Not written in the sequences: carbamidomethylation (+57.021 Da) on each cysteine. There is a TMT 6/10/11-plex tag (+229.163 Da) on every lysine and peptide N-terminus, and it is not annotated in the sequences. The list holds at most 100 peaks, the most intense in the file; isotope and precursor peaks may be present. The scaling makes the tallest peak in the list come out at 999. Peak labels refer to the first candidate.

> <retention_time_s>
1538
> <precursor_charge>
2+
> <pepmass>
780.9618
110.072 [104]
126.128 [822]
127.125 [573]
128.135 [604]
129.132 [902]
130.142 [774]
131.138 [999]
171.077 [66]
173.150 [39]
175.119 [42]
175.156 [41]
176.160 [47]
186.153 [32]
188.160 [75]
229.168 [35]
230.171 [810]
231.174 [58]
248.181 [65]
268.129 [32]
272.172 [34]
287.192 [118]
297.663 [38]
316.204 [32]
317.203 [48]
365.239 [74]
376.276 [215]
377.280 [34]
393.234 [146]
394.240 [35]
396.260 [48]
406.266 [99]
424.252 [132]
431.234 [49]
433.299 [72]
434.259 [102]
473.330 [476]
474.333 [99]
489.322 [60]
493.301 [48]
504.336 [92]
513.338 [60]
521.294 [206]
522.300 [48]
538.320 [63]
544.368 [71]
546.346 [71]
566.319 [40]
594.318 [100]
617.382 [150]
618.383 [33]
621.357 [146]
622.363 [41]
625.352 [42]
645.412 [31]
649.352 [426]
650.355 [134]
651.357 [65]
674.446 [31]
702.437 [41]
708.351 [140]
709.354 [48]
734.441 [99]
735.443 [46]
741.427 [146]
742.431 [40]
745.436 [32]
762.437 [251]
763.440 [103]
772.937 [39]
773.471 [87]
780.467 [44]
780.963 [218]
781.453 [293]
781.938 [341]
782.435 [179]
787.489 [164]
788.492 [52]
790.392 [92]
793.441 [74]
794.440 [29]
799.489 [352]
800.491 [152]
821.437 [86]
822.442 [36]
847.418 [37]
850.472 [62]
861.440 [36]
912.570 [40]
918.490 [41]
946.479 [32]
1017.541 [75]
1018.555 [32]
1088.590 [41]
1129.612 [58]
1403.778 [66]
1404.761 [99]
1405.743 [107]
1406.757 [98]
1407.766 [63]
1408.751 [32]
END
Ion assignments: 376.276 y1 +K, 473.330 y2 +P, 544.368 y3 +A, 645.412 y4 +T, 702.437 y5 +G, 799.489 y6 +P, 912.570 y7 +L, 393.234 b1 +Y, 521.294 b2 +Q, 649.352 b3 +Q, 762.437 b4 +L, 1088.590 b8, 365.239 a1, 493.301 a2, 621.357 a3, 734.441 a4, 780.963 parent 2+, 230.171 cleaved tag, 126.128 reporter ion, 127.125 reporter ion, 128.135 reporter ion, 129.132 reporter ion, 130.142 reporter ion, 131.138 reporter ion, 231.174 cleaved tag 13C, 377.280 y1 13C, 394.240 b1 13C, 474.333 y2 13C, 522.300 b2 13C, 622.363 a3 13C, 650.355 b3 13C, 651.357 b3 13C2, 735.443 a4 13C, 763.440 b4 13C, 800.491 y6 13C
Best match: YQQLPGTAPK [99%]
Molecular formula: C66[13C]8H119N15[15N]2O19 | Monoisotopic mass: 1559.9077 Da | Precursor error: +0.8 ppm | Matched intensity: 65% | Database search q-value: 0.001 | Specificity: one end was not made by the enzyme | Order taken from the database: none

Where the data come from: The sample comes from Homo sapiens. Experimental condition: run type: fraction series; material: synovial tissue; mixed groups: rheumatoid arthritis pools and osteoarthritis pools; extract: high pH reversed-phase peptide fraction. The enzyme used for digestion was trypsin. How were the spectra acquired? On Q Exactive, using HCD.